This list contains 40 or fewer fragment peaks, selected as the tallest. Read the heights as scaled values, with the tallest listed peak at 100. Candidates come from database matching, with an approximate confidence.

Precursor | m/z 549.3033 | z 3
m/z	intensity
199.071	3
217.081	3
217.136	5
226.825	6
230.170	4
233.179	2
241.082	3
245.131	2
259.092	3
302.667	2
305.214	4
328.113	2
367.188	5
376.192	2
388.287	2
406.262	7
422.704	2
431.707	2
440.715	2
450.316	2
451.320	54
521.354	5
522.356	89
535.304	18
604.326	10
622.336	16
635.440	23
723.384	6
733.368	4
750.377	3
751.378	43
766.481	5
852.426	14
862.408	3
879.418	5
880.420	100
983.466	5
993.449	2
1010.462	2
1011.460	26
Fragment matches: y1 +K(tmtpro) at 451.320, y2 +A at 522.356, y3 +L at 635.440, y4 +M at 766.481, b1 +(tmtpro)-T at 406.262, b2 +E at 535.304, b3 +S at 622.336, b4 +E at 751.378, b5 +E at 880.420, b6 +M at 1011.460, b3-H2O at 604.326, b4-H2O at 733.368, b5-H2O at 862.408, b6-H2O at 993.449, a4 at 723.384, a5 at 852.426, a6 at 983.466, int. ES-H2O at 199.071, int. ES at 217.081, int. ML-CO at 217.136, int. EE-H2O at 241.082, int. ML at 245.131, int. EE at 259.092, intact tag at 305.214
ID: (tmtpro)-TESEEMLAK(tmtpro)
Confidence: secure, 99%
Mods: a TMTpro tag on the N-terminus and a TMTpro tag on K9
Precursor mass error: -0.5 ppm
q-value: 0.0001
Neutral mass: 1644.888 Da

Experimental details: The protein sample was treated with trypsin for digestion. Mass spectrometer: Orbitrap Fusion Lumos.